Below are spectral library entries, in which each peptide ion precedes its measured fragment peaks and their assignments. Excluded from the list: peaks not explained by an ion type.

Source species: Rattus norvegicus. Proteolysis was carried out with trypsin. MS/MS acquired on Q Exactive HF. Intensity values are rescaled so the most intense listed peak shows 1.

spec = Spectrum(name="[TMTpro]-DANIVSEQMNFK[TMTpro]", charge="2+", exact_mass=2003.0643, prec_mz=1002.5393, ions=[(1584.8401,0.18,"y11"),(1553.7600,0.14,"b11"),(1513.8049,0.07,"y10"),(1406.6919,0.25,"b10"),(1399.7628,0.09,"y9"),(1292.6475,0.20,"b9"),(1286.6743,0.39,"y8"),(1269.6490,0.07,"y8-NH3"),(1187.6050,0.75,"y7"),(1170.5793,0.06,"y7-NH3"),(1100.5739,0.23,"y6"),(1033.5518,0.34,"b7"),(1015.5378,0.12,"b7-H2O"),(1005.5507,0.06,"a7"),(993.5356,0.13,"precursor-H2O++"),(971.5308,0.28,"y5"),(954.5038,0.13,"y5-NH3"),(904.5058,0.26,"b6"),(886.4978,0.08,"b6-H2O"),(843.4719,0.38,"y4"),(817.4738,0.93,"b5"),(789.4803,0.10,"a5"),(718.4059,1.00,"b4"),(712.4318,0.49,"y3"),(690.4110,0.34,"a4"),(605.3217,0.80,"b3"),(598.3885,0.44,"y2"),(577.3267,0.09,"a3"),(491.2787,0.19,"b2"),(451.3200,0.86,"y1"),(420.2415,0.55,"b1"),(305.2145,0.35,"tag ion")])
Assignment confidence: 99%

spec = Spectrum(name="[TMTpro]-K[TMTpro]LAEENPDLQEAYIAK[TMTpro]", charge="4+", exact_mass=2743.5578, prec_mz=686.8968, ions=[(1947.0695,0.10,"b12"),(1876.0320,0.25,"b11"),(1858.0122,0.05,"b11-H2O"),(1746.9890,0.15,"b10"),(1728.9700,0.04,"b10-H2O"),(1719.0013,0.02,"a10"),(1618.9305,0.35,"b9"),(1600.9102,0.03,"b9-H2O"),(1590.9363,0.04,"a9"),(1505.8464,1.00,"b8"),(1487.8267,0.06,"b8-H2O"),(1390.8207,0.03,"b7"),(1293.7662,0.73,"b6"),(1276.7417,0.04,"b6-NH3"),(1265.7729,0.04,"a6"),(1179.7238,0.17,"b5"),(1050.6810,0.09,"b4"),(921.6400,0.04,"b3"),(869.5423,0.04,"y5"),(850.6006,0.03,"b2"),(798.5049,0.10,"y4"),(737.5172,0.03,"b1"),(635.4420,0.16,"y3"),(522.3574,0.41,"y2"),(454.2298,0.03,"int. PDLQ"),(451.3201,0.22,"y1"),(329.1458,0.02,"int. QEA"),(305.2146,0.03,"tag ion"),(258.1081,0.05,"int. QE"),(213.0870,0.09,"int. PD"),(136.0757,0.19,"imm Y")])
Assignment confidence: 99%

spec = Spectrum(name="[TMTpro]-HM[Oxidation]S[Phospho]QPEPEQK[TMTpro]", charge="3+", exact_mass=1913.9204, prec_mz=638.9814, ions=[(1110.4597,0.05,"b6"),(1082.4652,0.03,"a6"),(1031.5679,0.08,"y6"),(1013.5579,0.06,"y6-H2O"),(1012.4824,0.16,"b6-H3PO4"),(916.5057,0.06,"y5-H2O"),(805.4727,1.00,"y4"),(786.3878,0.76,"b4-H3PO4"),(708.4198,0.14,"y3"),(690.4116,0.04,"y3-H2O"),(658.3294,0.28,"b3-H3PO4"),(579.3776,0.27,"y2"),(562.3506,0.10,"y2-NH3"),(525.3094,0.06,"b2-CH4SO"),(451.3194,0.27,"y1"),(442.6851,0.02,"b4++"),(442.2728,0.26,"b1"),(414.2781,0.10,"a1"),(394.2350,0.03,"y4-H2O++"),(355.1600,0.05,"int. QPE"),(305.2141,0.07,"tag ion"),(295.1577,0.08,"b2++"),(227.1023,0.27,"int. PE"),(221.6402,0.06,"b1++"),(199.1075,0.19,"int. PE-CO"),(110.0712,0.06,"imm H")])
Assignment confidence: 99%

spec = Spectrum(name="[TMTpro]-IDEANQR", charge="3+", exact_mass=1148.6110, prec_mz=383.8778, ions=[(733.4046,0.03,"b4"),(732.3255,0.08,"y6"),(662.3674,0.50,"b3"),(644.3578,0.06,"b3-H2O"),(634.3726,0.19,"a3"),(617.2988,0.18,"y5"),(599.2891,0.16,"y5-H2O"),(533.3248,1.00,"b2"),(488.2571,0.67,"y4"),(471.2301,0.10,"y4-NH3"),(418.2980,0.67,"b1"),(417.2202,0.90,"y3"),(400.1934,0.32,"y3-NH3"),(390.3033,0.34,"a1"),(305.2141,0.57,"tag ion"),(303.1772,0.27,"y2"),(286.1508,0.22,"y2-NH3"),(245.0765,0.13,"int. DE"),(243.1087,0.05,"int. NQ"),(217.0817,0.10,"int. DE-CO"),(186.0871,0.03,"int. AN"),(175.1188,0.45,"y1"),(158.0922,0.09,"y1-NH3"),(157.1083,0.03,"y1-H2O"),(112.0868,0.08,"imm R-NH3")])
Assignment confidence: 99%